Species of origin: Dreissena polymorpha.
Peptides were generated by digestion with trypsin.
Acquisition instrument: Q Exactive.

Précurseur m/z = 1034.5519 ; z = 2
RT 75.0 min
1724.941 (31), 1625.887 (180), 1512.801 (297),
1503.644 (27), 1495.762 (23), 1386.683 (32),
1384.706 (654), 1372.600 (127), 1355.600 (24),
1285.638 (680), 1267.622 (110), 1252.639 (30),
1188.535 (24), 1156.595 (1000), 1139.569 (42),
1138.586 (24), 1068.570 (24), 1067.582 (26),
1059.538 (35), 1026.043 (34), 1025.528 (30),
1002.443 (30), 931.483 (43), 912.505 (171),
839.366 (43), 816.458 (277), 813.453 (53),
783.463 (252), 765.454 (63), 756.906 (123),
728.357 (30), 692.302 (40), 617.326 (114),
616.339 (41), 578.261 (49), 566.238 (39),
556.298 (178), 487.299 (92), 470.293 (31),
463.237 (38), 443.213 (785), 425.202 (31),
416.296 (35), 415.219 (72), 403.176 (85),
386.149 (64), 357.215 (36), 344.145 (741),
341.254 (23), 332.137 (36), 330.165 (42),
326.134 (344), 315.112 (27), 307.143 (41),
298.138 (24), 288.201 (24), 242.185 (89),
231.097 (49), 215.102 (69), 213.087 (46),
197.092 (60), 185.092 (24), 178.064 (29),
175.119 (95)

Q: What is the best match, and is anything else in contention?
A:
* (+42.01)-ATEVLKVEPQDSIEALQR (almost certain, 99%)

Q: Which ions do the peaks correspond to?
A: 175.12 -> y1+ | 197.09 -> b2-H2O+ | 213.09 -> internal TE-H2O | 215.10 -> b2+ | 231.10 -> internal TE | 242.19 -> internal LK | 326.13 -> b3-H2O+ | 330.17 -> internal TEV | 341.25 -> internal VLK | 344.15 -> b3+ | 357.22 -> internal KVE | 415.22 -> a4+ | 425.20 -> b4-H2O+ | 443.21 -> b4+ | 487.30 -> y4+ | 556.30 -> b5+ | 616.34 -> y5+ | 756.91 -> y13++ | 765.45 -> b7-H2O+ | 783.46 -> b7+ | 813.45 -> y14++ | 816.46 -> y7+ | 912.51 -> b8+ | 931.48 -> y8+ | 1026.04 -> prec-NH3++ | 1059.54 -> y9+ | 1138.59 -> y10-H2O+ | 1139.57 -> y10-NH3+ | 1156.60 -> y10+ | 1252.64 -> b11+ | 1267.62 -> y11-H2O+ | 1285.64 -> y11+ | 1384.71 -> y12+ | 1495.76 -> y13-NH3+ | 1512.80 -> y13+ | 1625.89 -> y14+ | 1724.94 -> y15+

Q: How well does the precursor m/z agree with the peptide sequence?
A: With a calculated m/z of 1034.5497, the error comes to +2.1 ppm.

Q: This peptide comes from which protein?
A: Guanine nucleotide-binding protein subunit beta-5 (DPMN_110978, A0A9D4QNJ0), residues 2 to 19.

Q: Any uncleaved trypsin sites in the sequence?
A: 1; cleavage was missed after K6.

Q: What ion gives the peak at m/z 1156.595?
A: The signal at m/z 1156.595 is annotated y10+: the last 10 residues (PQDSIEALQR), charge 1+.